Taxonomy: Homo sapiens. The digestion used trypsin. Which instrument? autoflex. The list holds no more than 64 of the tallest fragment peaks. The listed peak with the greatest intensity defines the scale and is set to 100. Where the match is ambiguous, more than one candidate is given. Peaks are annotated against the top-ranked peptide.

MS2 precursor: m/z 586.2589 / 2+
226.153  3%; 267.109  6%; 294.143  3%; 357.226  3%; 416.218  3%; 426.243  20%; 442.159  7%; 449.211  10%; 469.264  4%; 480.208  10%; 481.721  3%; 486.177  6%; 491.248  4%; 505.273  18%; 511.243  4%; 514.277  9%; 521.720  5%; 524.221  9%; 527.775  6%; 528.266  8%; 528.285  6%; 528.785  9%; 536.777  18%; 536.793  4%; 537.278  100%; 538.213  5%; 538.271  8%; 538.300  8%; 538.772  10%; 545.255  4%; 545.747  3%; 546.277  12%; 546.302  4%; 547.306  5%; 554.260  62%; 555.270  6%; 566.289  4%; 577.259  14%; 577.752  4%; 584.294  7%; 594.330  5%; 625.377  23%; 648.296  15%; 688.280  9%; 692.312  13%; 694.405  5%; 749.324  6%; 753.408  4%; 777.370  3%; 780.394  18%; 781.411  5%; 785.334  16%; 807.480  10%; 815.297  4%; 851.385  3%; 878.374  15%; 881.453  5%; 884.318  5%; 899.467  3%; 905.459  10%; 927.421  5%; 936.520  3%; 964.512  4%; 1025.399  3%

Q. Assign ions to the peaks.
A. y2+ +M(+15.99)K 294.143; y4+ +GE 480.208; y6+ +PA 648.296; y7+ +S(+79.97) 815.297; b3+ +SRL 357.226; b4+ +S(+79.97) 524.221; b6+ +PA 692.312; b7+ +G 749.324; b8+ +E 878.374; b9+ +M(+15.99) 1025.399; b4-H3PO4+ 426.243; b6-H3PO4+ 594.330; b8-H3PO4+ 780.394; b9-H3PO4+ 927.421; precursor-H3PO4++ 537.278; precursor-CH4SO++ 554.260; precursor-H2O++ 577.259; precursor-NH3++ 577.752

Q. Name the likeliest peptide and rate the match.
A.
1. SRLS(+79.97)PAGEM(+15.99)K (high)